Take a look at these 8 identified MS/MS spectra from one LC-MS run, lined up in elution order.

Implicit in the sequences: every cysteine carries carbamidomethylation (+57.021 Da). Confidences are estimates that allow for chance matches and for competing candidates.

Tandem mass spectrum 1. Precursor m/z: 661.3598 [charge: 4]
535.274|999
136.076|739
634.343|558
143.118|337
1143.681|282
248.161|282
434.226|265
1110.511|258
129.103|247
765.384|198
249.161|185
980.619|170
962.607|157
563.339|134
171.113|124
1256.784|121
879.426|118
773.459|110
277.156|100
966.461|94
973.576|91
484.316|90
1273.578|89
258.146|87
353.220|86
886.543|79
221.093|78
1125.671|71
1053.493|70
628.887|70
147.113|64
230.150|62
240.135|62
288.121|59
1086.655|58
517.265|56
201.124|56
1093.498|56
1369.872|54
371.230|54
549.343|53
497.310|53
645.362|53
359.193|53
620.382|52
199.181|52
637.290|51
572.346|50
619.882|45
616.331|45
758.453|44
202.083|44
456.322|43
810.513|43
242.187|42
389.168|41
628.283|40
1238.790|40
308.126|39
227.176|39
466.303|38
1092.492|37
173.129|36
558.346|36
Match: GLSLLKPLGTYILYGSSNMVTGETK
Confidence: very high, 99%
Elemental formula: C119H196N28O37S; Precursor mass error: +2.4 ppm; Bond coverage: 18 of 24
Peak assignments: 147.113 y1, 248.161 y2, 434.226 y4, 535.274 y5, 634.343 y6, 765.384 y7, 879.426 y8, 966.461 y9, 1053.493 y10, 1110.511 y11, 1273.578 y12, 637.290 y12^2, 171.113 b2, 258.146 b3, 371.230 b4, 484.316 b5, 980.619 b10, 1143.681 b11, 572.346 b11^2, 628.887 b12^2, 129.103 y1-H2O, 359.193 y3-H2O, 517.265 y5-H2O, 616.331 y6-H2O, 628.283 y12-H2O^2, 240.135 b3-H2O, 353.220 b4-H2O, 466.303 b5-H2O, 962.607 b10-H2O, 1125.671 b11-H2O, 563.339 b11-H2O^2, 619.882 b12-H2O^2, 758.453 b14-NH3^2, 143.118 a2, 230.150 a3, 456.322 a5, 173.129 LS-CO internal, 199.181 LL-CO internal, 201.124 LS internal, 202.083 SN internal, 221.093 YG internal, 227.176 LL internal, 242.187 LK internal, 249.161 YI-CO internal, 277.156 YI internal, 288.121 TGE internal, 308.126 YGS internal, 389.168 TGET internal, 645.362 PLGTYI internal, 136.076 imm. Y, 620.382 b12-H2O^2 iso1

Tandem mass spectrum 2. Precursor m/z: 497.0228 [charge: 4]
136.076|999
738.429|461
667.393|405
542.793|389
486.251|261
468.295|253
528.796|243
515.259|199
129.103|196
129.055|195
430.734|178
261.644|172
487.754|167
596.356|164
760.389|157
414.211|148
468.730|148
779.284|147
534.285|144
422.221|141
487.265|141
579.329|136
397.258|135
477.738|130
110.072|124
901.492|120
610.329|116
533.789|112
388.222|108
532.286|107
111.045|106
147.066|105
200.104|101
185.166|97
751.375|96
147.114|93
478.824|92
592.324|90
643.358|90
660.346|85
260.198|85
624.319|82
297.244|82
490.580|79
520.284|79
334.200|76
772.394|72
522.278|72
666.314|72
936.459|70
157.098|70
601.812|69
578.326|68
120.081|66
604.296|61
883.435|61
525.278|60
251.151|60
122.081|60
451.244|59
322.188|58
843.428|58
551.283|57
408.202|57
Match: RQETKEAQLYAAQAHLK
Confidence: very high, 99%
Elemental formula: C86H141N27O27; Precursor mass error: +6.6 ppm; Bond coverage: 15 of 16
Peak assignments: 147.114 y1, 260.198 y2, 397.258 y3, 468.295 y4, 596.356 y5, 667.393 y6, 334.200 y6^2, 738.429 y7, 901.492 y8, 610.329 y16^3, 414.211 b3, 515.259 b4, 643.358 b5, 772.394 b6, 843.428 b7, 422.221 b7^2, 486.251 b8^2, 542.793 b9^2, 624.319 b10^2, 129.103 y1-H2O, 579.329 y5-NH3, 477.738 b8-NH3^2, 533.789 b9-H2O^2, 534.285 b9-NH3^2, 487.265 a4, 200.104 AQ internal, 251.151 HL internal, 322.188 AHL internal, 408.202 AQAH internal, 110.072 imm. H, 136.076 imm. Y

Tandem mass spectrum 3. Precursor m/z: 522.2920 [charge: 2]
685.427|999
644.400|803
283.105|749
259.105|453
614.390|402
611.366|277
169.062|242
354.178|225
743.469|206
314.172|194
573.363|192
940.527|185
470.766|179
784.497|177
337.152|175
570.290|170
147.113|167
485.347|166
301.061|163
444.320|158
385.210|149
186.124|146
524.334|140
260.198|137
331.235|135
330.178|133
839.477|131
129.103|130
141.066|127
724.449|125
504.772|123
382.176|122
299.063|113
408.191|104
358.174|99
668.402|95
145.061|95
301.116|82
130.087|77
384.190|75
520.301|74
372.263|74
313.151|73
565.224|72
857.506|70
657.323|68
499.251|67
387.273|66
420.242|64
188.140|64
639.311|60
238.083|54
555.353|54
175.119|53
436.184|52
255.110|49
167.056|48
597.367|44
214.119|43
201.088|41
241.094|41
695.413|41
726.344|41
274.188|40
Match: (ac)-SGNVAELALK
Confidence: very high, 99%
Elemental formula: C45H78N12O16; Precursor mass error: +3.4 ppm; Bond coverage: 8 of 9
Peak assignments: 147.113 y1, 260.198 y2, 331.235 y3, 444.320 y4, 573.363 y5, 644.400 y6, 743.469 y7, 857.506 y8, 301.116 b3, 129.103 y1-H2O, 130.087 y1-NH3, 555.353 y5-H2O, 169.062 b2-H2O, 283.105 b3-H2O, 382.176 b4-H2O, 314.172 AEL internal, 385.210 AELA internal

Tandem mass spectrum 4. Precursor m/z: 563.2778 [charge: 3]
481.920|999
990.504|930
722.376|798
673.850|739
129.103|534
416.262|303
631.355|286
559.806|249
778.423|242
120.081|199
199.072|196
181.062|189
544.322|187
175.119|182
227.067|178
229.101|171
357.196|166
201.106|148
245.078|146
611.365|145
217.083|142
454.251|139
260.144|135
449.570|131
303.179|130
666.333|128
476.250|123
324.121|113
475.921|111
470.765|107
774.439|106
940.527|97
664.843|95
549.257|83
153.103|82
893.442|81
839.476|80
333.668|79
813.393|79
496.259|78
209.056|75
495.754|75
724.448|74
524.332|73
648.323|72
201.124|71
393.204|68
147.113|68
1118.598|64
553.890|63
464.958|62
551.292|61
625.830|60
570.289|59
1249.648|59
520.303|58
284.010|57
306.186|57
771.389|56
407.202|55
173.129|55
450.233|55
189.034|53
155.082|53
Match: EN(deam)PPMKPDFSQLQR
Confidence: very high, 99%
Elemental formula: C73H114N20O24S; Precursor mass error: +4.7 ppm; Bond coverage: 12 of 13
Peak assignments: 175.119 y1, 303.179 y2, 416.262 y3, 544.322 y4, 631.355 y5, 778.423 y6, 893.442 y7, 990.504 y8, 495.754 y8^2, 1118.598 y9, 559.806 y9^2, 1249.648 y10, 673.850 y11^2, 449.570 y11^3, 722.376 y12^2, 481.920 y12^3, 245.078 b2, 551.292 y9-NH3^2, 664.843 y11-H2O^2, 227.067 b2-H2O, 324.121 b3-H2O, 217.083 a2, 201.106 PM-CO internal, 229.101 PM internal, 260.144 MK internal, 357.196 PMK internal, 454.251 PPMK internal, 476.250 FSQL internal, 666.333 PPMKPD internal, 120.081 imm. F, 496.259 y8^2 iso1

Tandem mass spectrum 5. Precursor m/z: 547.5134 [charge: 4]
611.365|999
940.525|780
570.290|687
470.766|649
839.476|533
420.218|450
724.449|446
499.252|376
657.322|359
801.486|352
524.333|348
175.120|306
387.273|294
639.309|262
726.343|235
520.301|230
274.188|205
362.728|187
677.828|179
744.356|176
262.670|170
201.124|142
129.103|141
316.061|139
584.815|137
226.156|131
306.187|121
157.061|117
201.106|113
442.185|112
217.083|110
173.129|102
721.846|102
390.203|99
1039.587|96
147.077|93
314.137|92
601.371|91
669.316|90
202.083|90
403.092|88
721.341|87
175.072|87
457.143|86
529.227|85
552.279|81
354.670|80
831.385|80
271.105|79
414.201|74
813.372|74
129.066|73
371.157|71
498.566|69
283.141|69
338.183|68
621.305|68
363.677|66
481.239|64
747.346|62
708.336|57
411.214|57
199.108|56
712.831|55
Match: (carb)-KPTDGASSSNCVTDISHLVR
Confidence: high, 90%
Elemental formula: C88H147N29O34S; Precursor mass error: -6.4 ppm; Bond coverage: 9 of 19
Peak assignments: 175.120 y1, 274.188 y2, 387.273 y3, 524.333 y4, 262.670 y4^2, 611.365 y5, 306.187 y5^2, 724.449 y6, 362.728 y6^2, 839.476 y7, 940.525 y8, 470.766 y8^2, 1039.587 y9, 520.301 y9^2, 129.066 GA internal, 147.077 SS-CO internal, 157.061 SS-H2O internal, 173.129 VT-CO internal, 175.072 SS internal, 199.108 PT internal, 201.124 VT internal, 202.083 SN internal, 217.083 TD internal, 314.137 PTD internal, 338.183 ISH internal, 371.157 PTDG internal, 529.227 PTDGAS internal

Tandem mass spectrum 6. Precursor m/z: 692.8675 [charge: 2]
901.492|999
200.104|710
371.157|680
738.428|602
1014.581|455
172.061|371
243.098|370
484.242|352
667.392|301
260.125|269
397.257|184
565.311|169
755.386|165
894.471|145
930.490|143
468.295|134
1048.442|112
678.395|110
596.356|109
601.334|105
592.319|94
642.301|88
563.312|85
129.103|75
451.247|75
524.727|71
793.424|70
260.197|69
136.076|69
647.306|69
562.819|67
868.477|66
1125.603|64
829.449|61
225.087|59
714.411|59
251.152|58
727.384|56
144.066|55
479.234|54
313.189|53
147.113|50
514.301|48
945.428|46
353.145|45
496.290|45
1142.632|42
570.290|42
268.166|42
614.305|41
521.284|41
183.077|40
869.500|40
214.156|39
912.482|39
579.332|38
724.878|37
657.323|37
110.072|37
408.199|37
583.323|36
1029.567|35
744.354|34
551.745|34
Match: (ac)-EAQLYAAQAHLK
Confidence: very high, 99%
Elemental formula: C62H97N17O19; Precursor mass error: +4.2 ppm; Bond coverage: 11 of 11
Peak assignments: 147.113 y1, 260.197 y2, 397.257 y3, 468.295 y4, 596.356 y5, 667.392 y6, 738.428 y7, 901.492 y8, 451.247 y8^2, 1014.581 y9, 1142.632 y10, 172.061 b1, 243.098 b2, 371.157 b3, 484.242 b4, 647.306 b5, 129.103 y1-H2O, 579.332 y5-NH3, 1125.603 y10-NH3, 563.312 y10-NH3^2, 225.087 b2-H2O, 353.145 b3-H2O, 144.066 a1, 200.104 AQ internal, 251.152 HL internal, 313.189 AQL internal, 408.199 AQAH internal, 110.072 imm. H, 136.076 imm. Y

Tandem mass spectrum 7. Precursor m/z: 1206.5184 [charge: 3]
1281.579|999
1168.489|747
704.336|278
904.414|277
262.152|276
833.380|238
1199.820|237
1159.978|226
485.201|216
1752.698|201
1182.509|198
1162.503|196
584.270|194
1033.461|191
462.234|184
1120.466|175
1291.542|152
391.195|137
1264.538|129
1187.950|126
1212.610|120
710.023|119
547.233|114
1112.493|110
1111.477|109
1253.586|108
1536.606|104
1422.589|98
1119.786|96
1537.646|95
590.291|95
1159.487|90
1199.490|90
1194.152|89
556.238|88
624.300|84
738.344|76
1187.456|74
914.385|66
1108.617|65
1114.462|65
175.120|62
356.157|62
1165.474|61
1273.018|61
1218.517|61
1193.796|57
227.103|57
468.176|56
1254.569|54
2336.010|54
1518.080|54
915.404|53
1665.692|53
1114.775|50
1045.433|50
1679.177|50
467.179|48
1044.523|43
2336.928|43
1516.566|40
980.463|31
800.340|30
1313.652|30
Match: (ac)-QEPEVNGGSGDAVPSGNEVSENMEEEAENQAESR
Confidence: high, 90%
Elemental formula: C142H221N43O66S; Precursor mass error: +9.8 ppm; Bond coverage: 15 of 33
Peak assignments: 175.120 y1, 262.152 y2, 391.195 y3, 462.234 y4, 590.291 y5, 704.336 y6, 833.380 y7, 904.414 y8, 1033.461 y9, 1162.503 y10, 1291.542 y11, 1422.589 y12, 1665.692 y14, 1752.698 y15, 1168.489 y21^2, 1159.487 y21-H2O^2, 1159.978 y21-NH3^2, 1537.646 y30-H2O^2, 1165.474 b12-H2O, 1264.538 b13-H2O, 227.103 EP internal, 356.157 PSGN internal, 485.201 PSGNE internal, 584.270 PSGNEV internal

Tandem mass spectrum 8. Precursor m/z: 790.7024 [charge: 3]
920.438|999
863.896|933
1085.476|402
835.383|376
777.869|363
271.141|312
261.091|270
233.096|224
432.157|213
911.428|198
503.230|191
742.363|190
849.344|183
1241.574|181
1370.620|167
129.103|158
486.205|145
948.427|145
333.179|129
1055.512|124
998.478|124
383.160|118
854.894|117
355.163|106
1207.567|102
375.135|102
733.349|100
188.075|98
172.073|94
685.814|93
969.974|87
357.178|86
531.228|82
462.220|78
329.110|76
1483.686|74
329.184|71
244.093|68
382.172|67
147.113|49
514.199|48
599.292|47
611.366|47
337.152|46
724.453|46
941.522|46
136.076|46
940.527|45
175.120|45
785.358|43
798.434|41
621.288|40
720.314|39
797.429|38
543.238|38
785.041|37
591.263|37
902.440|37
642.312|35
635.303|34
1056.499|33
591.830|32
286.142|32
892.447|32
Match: MENGVLGN(deam)ALEGVHVEEEEGEK
Confidence: very high, 99%
Elemental formula: C98H156N26O40S; Precursor mass error: +6.8 ppm; Bond coverage: 18 of 21
Peak assignments: 147.113 y1, 333.179 y3, 462.220 y4, 591.263 y5, 720.314 y6, 849.344 y7, 948.427 y8, 1085.476 y9, 543.238 y9^2, 1241.574 y11, 621.288 y11^2, 1370.620 y12, 685.814 y12^2, 1483.686 y13, 742.363 y13^2, 777.869 y14^2, 835.383 y15^2, 863.896 y16^2, 920.438 y17^2, 969.974 y18^2, 998.478 y19^2, 1055.512 y20^2, 261.091 b2, 375.135 b3, 432.157 b4, 531.228 b5, 129.103 y1-H2O, 733.349 y13-H2O^2, 854.894 y16-H2O^2, 911.428 y17-H2O^2, 514.199 b5-NH3, 233.096 a2, 503.230 a5, 172.073 NG internal, 244.093 EN internal, 271.141 NGV internal, 286.142 LGN(deam) internal, 357.178 LGN(deam)A internal

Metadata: Organism of origin: Homo sapiens. Protease for the digest: trypsin. Fragmentation = HCD.